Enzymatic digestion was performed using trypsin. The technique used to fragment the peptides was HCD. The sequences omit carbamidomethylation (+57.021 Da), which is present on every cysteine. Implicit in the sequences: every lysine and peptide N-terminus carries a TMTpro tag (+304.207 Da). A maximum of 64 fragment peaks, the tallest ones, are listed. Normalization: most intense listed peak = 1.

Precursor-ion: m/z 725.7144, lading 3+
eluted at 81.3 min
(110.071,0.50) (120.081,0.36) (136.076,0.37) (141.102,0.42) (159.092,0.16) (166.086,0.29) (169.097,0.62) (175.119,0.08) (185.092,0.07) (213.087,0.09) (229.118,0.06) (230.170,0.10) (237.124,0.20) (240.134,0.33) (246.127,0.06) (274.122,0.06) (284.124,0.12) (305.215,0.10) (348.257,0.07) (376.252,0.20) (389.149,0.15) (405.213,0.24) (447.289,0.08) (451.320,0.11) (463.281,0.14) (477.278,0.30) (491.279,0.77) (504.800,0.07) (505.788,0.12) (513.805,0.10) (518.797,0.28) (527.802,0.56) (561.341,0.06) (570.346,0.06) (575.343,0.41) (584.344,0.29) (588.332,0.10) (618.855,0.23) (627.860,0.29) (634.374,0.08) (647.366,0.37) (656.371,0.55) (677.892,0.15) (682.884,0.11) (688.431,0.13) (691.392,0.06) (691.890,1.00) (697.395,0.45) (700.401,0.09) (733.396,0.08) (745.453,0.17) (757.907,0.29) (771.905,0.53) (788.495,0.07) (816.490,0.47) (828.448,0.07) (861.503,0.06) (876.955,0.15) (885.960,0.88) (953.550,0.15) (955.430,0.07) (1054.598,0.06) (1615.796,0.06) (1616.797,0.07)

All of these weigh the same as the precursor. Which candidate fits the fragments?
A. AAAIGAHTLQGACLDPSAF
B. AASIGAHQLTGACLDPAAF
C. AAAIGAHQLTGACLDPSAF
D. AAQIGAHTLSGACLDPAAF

D: AAQIGAHTLSGACLDPAAF. In terms of matched b and y ions, the counts are 5 for A, 11 for B, 5 for C and 20 for D.

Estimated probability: 0.99
Matched peaks: {"110.071": "immonium H", "120.081": "immonium F", "141.102": "internal PA-CO", "166.086": "y1", "169.097": "internal PA", "185.092": "internal DP-CO", "213.087": "internal DP", "229.118": "internal LD", "237.124": "y2", "240.134": "internal PAA", "246.127": "internal CL-CO", "274.122": "internal CL", "284.124": "internal DPA", "305.215": "intact tag", "348.257": "a1", "376.252": "b1", "389.149": "internal CLD", "405.213": "y4", "447.289": "b2", "477.278": "b7(2+)", "518.797": "b8-H2O(2+)", "527.802": "b8(2+)", "575.343": "b3", "584.344": "b9(2+)", "618.855": "b10-H2O(2+)", "627.860": "b10(2+)", "647.366": "b11-H2O(2+)", "656.371": "b11(2+)", "682.884": "b12-H2O(2+)", "688.431": "b4", "691.890": "b12(2+)", "745.453": "b5", "771.905": "b13(2+)", "788.495": "a6", "816.490": "b6", "828.448": "b14(2+)", "876.955": "b15-H2O(2+)", "885.960": "b15(2+)", "953.550": "b7", "1054.598": "b8"}